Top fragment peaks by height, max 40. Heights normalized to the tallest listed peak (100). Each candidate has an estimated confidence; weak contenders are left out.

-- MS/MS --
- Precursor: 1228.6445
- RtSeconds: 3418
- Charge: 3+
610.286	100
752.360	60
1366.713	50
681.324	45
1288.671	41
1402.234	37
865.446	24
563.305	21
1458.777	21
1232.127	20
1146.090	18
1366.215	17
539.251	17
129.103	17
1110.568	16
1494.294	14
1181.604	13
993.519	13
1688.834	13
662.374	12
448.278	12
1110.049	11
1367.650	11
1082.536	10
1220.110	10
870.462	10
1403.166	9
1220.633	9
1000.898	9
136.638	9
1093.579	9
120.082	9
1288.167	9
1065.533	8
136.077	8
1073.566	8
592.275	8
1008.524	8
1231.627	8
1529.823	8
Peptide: QVVDNAAALAGVLTAAGFDLVSGGTDNHLMLVDLTSK, low, 60% or something unlisted, low, 40%
Observed mass: 3682.912 Da
Peak identities: {"120.082": "immonium F", "129.103": "y1-H2O", "448.278": "y4", "539.251": "b5-NH3", "563.305": "y5", "610.286": "b6-NH3", "662.374": "y6", "681.324": "b7-NH3", "752.360": "b8-NH3", "865.446": "b9-NH3", "993.519": "b11-NH3", "1110.049": "y21++", "1231.627": "y24++", "1232.127": "y24++ 13C", "1288.167": "y25++", "1366.215": "y27++", "1366.713": "y27++ 13C"}

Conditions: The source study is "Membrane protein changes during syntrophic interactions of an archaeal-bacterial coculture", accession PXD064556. Species in the dataset: Nitratidesulfovibrio vulgaris str. Hildenborough and Methanococcus maripaludis S2. The sample: material: whole cells; medium: CCMA medium, anaerobic, 37 °C; time: stationary phase. Digestion was done with trypsin. Spectra were recorded on Orbitrap Exploris 480 using HCD fragmentation.